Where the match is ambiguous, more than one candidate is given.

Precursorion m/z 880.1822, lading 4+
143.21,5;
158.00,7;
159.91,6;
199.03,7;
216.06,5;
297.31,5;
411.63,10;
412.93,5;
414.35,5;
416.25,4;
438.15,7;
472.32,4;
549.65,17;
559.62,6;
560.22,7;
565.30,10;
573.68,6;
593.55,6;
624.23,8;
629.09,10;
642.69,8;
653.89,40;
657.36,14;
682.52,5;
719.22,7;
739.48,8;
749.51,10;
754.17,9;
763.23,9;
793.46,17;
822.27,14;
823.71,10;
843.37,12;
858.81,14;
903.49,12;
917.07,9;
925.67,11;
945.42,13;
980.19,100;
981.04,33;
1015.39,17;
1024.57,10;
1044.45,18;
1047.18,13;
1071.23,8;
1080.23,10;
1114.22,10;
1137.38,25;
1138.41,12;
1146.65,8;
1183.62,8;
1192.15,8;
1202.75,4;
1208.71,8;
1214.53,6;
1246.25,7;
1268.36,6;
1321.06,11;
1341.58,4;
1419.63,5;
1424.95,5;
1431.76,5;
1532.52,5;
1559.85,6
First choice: KSPSSESEAENVDAQPQSTVRPEEIPPIPENR
Certainty: fairly confident, 90%
Lower-ranked matches: n/a
Modified residues: none
Chemical formula: C147H237N43O57
Precursor error: +0.8 ppm
Cleavages seen: 7 of 31
Protein match: Peptidyl-prolyl cis-trans isomerase G (Ppig, A2AR02)
Organism: Mus musculus
Measured neutral mass: 3516.700 Da
Order not fixed by the main ion series: K1-S2, P3-A9, E10-N11, D13-A14, P16-I25, P26-R32
Interpreted peaks: 158.00 y1-17, 199.03 b2-17, 216.06 b2, 411.63 y7(2+), 573.68 b11(2+), 653.89 y17(3+), 822.27 y7, 903.49 b9, 980.19 y17(2+), 1015.39 b10-17, 1044.45 y18(2+), 1137.38 y20(2+), 1146.65 b11, 1431.76 b14

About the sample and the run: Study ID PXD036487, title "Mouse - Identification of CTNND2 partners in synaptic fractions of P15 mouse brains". Sample species: Mus musculus. The digest was prepared with trypsin. The fragmentation method was HCD, and the measurements were made on Orbitrap Fusion. Fragment m/z values are accurate only to about 0.5.